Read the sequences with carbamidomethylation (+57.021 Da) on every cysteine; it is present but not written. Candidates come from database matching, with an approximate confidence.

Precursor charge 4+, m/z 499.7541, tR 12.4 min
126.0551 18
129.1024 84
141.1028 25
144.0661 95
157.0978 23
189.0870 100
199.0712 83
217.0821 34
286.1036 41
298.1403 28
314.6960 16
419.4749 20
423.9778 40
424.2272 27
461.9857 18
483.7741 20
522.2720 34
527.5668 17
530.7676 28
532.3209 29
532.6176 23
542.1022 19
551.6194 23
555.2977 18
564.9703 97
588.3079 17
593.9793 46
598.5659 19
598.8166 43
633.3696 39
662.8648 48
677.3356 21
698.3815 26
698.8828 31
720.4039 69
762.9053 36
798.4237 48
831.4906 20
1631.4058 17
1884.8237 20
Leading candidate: DTSPAEAKSSSSKSTGATRK, 0.99
Monoisotopic mass: 1994.9869 Da
Cleavages seen: 11 of 19
Source protein: Uncharacterized protein LOC113498036 isoform X1 (LOC113498036, A0A7E5VZE1)
Protein positions: 55-74
Precursor neutral mass: 1994.987 Da
Ion assignments:
126.0551 18 none
129.1024 84 y1-H2O+
141.1028 25 none
144.0661 95 none
157.0978 23 none
189.0870 100 a2+
199.0712 83 b2-H2O+
217.0821 34 b2+
286.1036 41 b3-H2O+
298.1403 28 internal-PAE
314.6960 16 none
419.4749 20 none
423.9778 40 y17++++
424.2272 27 y17++++ iso1
461.9857 18 none
483.7741 20 none
522.2720 34 none
527.5668 17 none
530.7676 28 none
532.3209 29 y5+
532.6176 23 y16+++
542.1022 19 none
551.6194 23 none
555.2977 18 y11++
564.9703 97 y17+++
588.3079 17 none
593.9793 46 y18+++
598.5659 19 none
598.8166 43 y12++
633.3696 39 y6+
662.8648 48 y13++
677.3356 21 none
698.3815 26 y14++
698.8828 31 y14++ iso1
720.4039 69 y7+
762.9053 36 y15++
798.4237 48 y16++
831.4906 20 none
1631.4058 17 none
1884.8237 20 none

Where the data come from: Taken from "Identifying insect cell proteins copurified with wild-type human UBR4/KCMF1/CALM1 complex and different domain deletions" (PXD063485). The sample originates from Trichoplusia ni. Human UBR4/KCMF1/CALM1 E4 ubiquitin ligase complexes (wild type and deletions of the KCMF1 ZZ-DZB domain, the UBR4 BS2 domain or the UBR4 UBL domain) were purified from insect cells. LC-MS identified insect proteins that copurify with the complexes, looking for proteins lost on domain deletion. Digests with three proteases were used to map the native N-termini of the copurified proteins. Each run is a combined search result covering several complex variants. Experimental condition: strain: High Five cells; material: purified recombinant human UBR4/KCMF1/CALM1 complex with copurified insect proteins; extract: HisTrap affinity and size-exclusion purification. Digestion: Asp-N. The peptide ions were fragmented by HCD; the mass spectrometer was Orbitrap Exploris 480.